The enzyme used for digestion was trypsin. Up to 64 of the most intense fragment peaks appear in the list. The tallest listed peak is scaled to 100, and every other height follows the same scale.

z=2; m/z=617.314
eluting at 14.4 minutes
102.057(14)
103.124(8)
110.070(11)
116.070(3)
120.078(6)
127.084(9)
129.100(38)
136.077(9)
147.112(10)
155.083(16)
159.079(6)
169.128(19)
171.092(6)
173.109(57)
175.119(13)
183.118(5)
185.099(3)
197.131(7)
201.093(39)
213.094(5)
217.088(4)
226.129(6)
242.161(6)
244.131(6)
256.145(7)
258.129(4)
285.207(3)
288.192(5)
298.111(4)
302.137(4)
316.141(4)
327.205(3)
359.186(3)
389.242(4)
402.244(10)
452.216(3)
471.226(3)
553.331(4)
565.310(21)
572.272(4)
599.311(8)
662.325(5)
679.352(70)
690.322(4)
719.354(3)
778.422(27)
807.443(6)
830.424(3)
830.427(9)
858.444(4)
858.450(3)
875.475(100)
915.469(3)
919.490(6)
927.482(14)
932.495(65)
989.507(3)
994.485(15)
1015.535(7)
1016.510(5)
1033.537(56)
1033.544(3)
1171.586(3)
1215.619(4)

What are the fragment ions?
175.119: y1 | 402.244: y3 | 565.310: y4 | 679.352: y5 | 778.422: y6 | 875.475: y7 | 932.495: y8 | 1033.544: y9 | 302.137: b3 | 662.325: y5-NH3 | 858.444: y7-NH3 | 915.469: y8-NH3 | 1015.535: y9-H2O | 1016.510: y9-NH3 | 155.083: int GP | 159.079: int TG | 197.131: int PV | 136.077: imm(Y)

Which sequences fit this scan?
AETGPVNYNLR (near certain)